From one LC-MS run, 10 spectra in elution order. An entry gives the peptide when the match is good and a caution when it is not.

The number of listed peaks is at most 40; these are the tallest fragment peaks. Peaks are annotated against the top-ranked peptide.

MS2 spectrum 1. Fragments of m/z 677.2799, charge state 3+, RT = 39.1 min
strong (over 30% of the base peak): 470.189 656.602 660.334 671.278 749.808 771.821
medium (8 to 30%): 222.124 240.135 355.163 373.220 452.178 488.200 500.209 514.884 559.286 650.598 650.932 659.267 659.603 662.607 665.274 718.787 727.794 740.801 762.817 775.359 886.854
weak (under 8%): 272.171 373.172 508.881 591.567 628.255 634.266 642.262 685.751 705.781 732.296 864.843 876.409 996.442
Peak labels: none
Peptide: no peptide assigned

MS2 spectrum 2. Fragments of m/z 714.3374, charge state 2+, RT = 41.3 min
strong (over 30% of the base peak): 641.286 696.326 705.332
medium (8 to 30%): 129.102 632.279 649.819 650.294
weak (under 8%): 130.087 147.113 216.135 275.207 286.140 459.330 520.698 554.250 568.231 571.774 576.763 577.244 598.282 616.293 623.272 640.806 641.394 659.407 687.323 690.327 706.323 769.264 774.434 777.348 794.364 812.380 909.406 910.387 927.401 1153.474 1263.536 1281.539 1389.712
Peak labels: 147.113 is y(1) +K | 275.207 is y(2) +K | 459.330 is y(4) +AL | 659.407 is y(6) +AE | 812.380 is y(7) +D(ca) | 927.401 is y(8) +D | 571.774 is y(10) 2+ +SK | 649.819 is y(12) 2+ +GV | 286.140 is b(3) +EGV | 616.293 is b(6) +SKD | 769.264 is b(7) +D(ca) | 520.698 is b(10) 2+ +AEA | 1153.474 is b(11) +L | 577.244 is b(11) 2+ | 1281.539 is b(12) +K | 641.286 is b(12) 2+ | 129.102 is y(1)-H2O | 130.087 is y(1)-NH3 | 641.394 is y(6)-H2O | 794.364 is y(7)-H2O | 909.406 is y(8)-H2O | 910.387 is y(8)-NH3 | 640.806 is y(12)-H2O 2+ | 598.282 is b(6)-H2O | 568.231 is b(11)-H2O 2+ | 1263.536 is b(12)-H2O | 632.279 is b(12)-H2O 2+ | 705.332 is parent-H2O 2+ | 216.135 is int SK
Peptide: EGVSKDDAEALKK plus a calcium ion in place of two protons (+37.947 Da), site not determined [0.90]
Protein: Large ribosomal subunit protein bL12 (rplL, P0A7K4)

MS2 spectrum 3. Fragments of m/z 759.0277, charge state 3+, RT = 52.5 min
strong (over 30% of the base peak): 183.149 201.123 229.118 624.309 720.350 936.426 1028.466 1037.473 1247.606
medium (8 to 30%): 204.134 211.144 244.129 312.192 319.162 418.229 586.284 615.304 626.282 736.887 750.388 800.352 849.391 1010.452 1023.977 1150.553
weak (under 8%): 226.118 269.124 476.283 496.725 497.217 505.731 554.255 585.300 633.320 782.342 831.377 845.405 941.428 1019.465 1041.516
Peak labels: 204.134 is y(2) +GK | 319.162 is y(3) +D | 418.229 is y(4) +V | 633.320 is y(6) +NT | 720.350 is y(7) +S | 849.391 is y(8) +E | 936.426 is y(9) +S | 1037.473 is y(10) +T | 1150.553 is y(11) +I | 1247.606 is y(12) +P | 624.309 is y(12) 2+ | 845.405 is y(17) 2+ | 1023.977 is y(20) 2+ +N(deam)KN | 229.118 is b(2) +VE | 586.284 is b(5) +N(deam)KN | 941.428 is b(9) | 1028.466 is b(10) +S | 615.304 is y(6)-H2O | 831.377 is y(8)-H2O | 1019.465 is y(10)-H2O | 1010.452 is b(10)-H2O | 505.731 is b(10)-H2O 2+ | 554.255 is b(11)-H2O 2+ | 201.123 is a(2) | 183.149 is int PI-CO | 211.144 is int PI | 244.129 is int N(deam)K | 269.124 is int NPG | 312.192 is int PIT
Peptide: VEN(deam)KNPGNSSPITSESNTVDGK [0.50]; or VENKN(deam)PGNSSPITSESNTVDGK [0.45]
Localization is not certain.
Protein: Colicin I receptor (cirA, P17315)

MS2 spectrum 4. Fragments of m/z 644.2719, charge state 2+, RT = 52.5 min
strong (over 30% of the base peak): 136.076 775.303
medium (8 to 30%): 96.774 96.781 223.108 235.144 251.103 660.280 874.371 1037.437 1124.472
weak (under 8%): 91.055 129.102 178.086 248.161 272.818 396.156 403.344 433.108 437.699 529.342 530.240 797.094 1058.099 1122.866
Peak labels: 248.161 is y(2) +TK | 660.280 is y(6) | 775.303 is y(7) +D | 874.371 is y(8) +V | 437.699 is y(8) 2+ | 1037.437 is y(9) +Y | 1124.472 is y(10) +S | 251.103 is b(2) +YS | 129.102 is y(1)-H2O | 396.156 is b(3)-H2O | 223.108 is a(2) | 136.076 is imm Y
Peptide: YSYVDEN(-nh3)GETK [0.70]; or none of these [0.30]

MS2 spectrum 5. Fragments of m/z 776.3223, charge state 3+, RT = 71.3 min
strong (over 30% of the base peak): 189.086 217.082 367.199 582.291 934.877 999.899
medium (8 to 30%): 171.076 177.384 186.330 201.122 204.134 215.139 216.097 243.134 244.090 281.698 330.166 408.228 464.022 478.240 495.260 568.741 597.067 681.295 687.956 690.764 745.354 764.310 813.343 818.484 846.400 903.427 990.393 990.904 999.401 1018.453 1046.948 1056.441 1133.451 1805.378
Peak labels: 204.134 is y(2) +GK | 367.199 is y(3) +Y | 495.260 is y(4) +Q | 582.291 is y(5) +S | 745.354 is y(6) +Y | 846.400 is y(7) +T | 903.427 is y(8) +G | 1018.453 is y(9) +D | 813.343 is y(14) 2+ | 934.877 is y(16) 2+ +NE | 999.401 is y(17) 2+ +E | 217.082 is b(2) +TD | 330.166 is b(3) +I | 990.393 is y(17)-H2O 2+ | 990.904 is y(17)-NH3 2+ | 1046.948 is y(18)-H2O 2+ | 189.086 is a(2) | 215.139 is int IE-CO | 216.097 is int SQ | 243.134 is int IE | 999.899 is y(17) 2+ isotope
Peptide: TDIENEVEQNDDGTYSQYGK, carrying a sodium ion in place of a proton (+21.982 Da) at an undetermined site [0.90]
Protein: Catecholate siderophore receptor Fiu (fiu, Q8X7W7)

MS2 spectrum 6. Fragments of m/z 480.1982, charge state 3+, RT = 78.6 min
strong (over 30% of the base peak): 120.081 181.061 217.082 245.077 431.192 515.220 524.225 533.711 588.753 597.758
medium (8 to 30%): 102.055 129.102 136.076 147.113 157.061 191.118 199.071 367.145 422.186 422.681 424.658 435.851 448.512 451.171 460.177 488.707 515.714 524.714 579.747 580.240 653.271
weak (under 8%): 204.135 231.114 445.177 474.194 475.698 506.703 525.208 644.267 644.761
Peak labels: 147.113 is y(1) +K | 204.135 is y(2) +G | 488.707 is y(9) 2+ | 524.225 is y(10) 2+ +A | 597.758 is y(11) 2+ +F | 245.077 is b(2) +DE | 129.102 is y(1)-H2O | 515.220 is y(10)-H2O 2+ | 515.714 is y(10)-NH3 2+ | 588.753 is y(11)-H2O 2+ | 653.271 is y(12)-H2O 2+ | 217.082 is a(2) | 474.194 is parent-H2O 3+ | 102.055 is imm E | 120.081 is imm F | 136.076 is imm Y
Peptide: DEFADGASYLQGK + a calcium ion in place of two protons (+37.947 Da) (site open) [0.30]; or none of these [0.70]

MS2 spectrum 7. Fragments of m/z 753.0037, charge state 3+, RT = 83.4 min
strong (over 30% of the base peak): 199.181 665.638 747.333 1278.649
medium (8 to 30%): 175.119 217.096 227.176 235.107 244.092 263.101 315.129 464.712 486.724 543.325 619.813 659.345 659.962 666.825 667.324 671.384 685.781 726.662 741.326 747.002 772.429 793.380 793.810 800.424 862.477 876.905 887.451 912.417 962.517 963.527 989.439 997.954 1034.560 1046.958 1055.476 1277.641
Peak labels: none
Peptide: no reliable match

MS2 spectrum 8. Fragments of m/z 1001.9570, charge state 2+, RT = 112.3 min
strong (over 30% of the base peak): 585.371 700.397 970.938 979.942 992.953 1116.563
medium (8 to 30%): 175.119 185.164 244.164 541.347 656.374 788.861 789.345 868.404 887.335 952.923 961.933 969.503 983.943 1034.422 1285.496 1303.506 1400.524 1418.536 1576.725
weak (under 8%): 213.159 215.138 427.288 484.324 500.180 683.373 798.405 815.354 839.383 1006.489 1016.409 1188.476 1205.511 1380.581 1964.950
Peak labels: 175.119 is y(1) +R | 484.324 is y(4) +PIV | 585.371 is y(5) +T | 700.397 is y(6) +D | 969.503 is y(9) +PGD | 1116.563 is y(10) +F | 887.335 is b(7) | 1034.422 is b(8) +F | 1188.476 is b(10) +PG | 1303.506 is b(11) +D | 1418.536 is b(12) +D | 683.373 is y(6)-NH3 | 798.405 is y(7)-NH3 | 1016.409 is b(8)-H2O | 1285.496 is b(11)-H2O | 1400.524 is b(12)-H2O | 992.953 is parent-H2O 2+ | 185.164 is int IV-CO | 213.159 is int IV
Peptide: ELLSQYDFPGDDTPIVR plus a calcium ion in place of two protons (+37.947 Da), site not determined [0.40]; or none of these [0.60]

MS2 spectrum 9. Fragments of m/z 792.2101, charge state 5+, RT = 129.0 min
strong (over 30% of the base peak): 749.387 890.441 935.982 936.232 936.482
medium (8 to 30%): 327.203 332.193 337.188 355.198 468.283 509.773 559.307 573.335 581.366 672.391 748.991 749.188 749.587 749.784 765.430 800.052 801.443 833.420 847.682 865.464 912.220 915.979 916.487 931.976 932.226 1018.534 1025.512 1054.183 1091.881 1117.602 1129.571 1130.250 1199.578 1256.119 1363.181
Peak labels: 332.193 is y(3) +NAK | 573.335 is y(6) +GAI | 833.420 is y(8) +ME | 890.441 is y(9) +G | 1018.534 is y(10) +K | 509.773 is y(10) 2+ | 1117.602 is y(11) +V | 559.307 is y(11) 2+ | 672.391 is y(13) 2+ +LI | 765.430 is y(15) 2+ +AD | 865.464 is y(17) 2+ +EA | 915.979 is y(18) 2+ +T | 1054.183 is y(29) 3+ | 1091.881 is y(30) 3+ +L | 1129.571 is y(31) 3+ +I | 748.991 is y(35) 5+ | 1363.181 is y(25)-NH3 2+ | 931.976 is b(17)-H2O 2+ | 355.198 is int PGSI | 468.283 is int PGSII | 581.366 is int PGSIIL | 749.188 is y(35) 5+ isotope | 749.387 is y(35) 5+ 2nd isotope | 749.587 is y(35) 5+ 3rd isotope | 916.487 is y(18) 2+ isotope
Peptide: VNPGSIILSAEMMLRHMGWTEAADLIVKGMEGAINAK picked at isotope +3 [0.90]
Mods: none; Elemental formula: C172H285N47O51S4; Explained intensity: 53%; Protein: Isocitrate dehydrogenase [NADP] (icd, P08200)

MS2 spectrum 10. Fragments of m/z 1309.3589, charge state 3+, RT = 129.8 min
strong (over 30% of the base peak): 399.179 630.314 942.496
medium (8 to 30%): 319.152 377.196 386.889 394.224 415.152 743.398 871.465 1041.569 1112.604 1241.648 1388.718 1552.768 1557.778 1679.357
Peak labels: 630.314 is y(5) | 743.398 is y(6) +L | 871.465 is y(7) +Q | 942.496 is y(8) +A | 1041.569 is y(9) +V | 1112.604 is y(10) +A | 1241.648 is y(11) +E | 1388.718 is y(12) +F
Peptide: VALGLNSANSINISRLLAQIC(cam)YYFEAVAQLPQETR picked at isotope +3 [0.55]; or none of these [0.45]

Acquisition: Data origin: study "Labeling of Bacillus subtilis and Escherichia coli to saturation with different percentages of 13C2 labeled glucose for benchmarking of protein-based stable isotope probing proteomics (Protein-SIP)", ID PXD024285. The study's record names Escherichia coli and Bacillus subtilis subsp. subtilis 6051-HGW. Recorded for this sample: strain: K12; material: cells; medium: M9 minimal medium with glucose; treatment: glucose-2-13C labeling; dose: 0% 13C2 glucose (natural abundance). Digestion enzyme: trypsin. Fragmentation was carried out by HCD, with Q Exactive Plus as the instrument.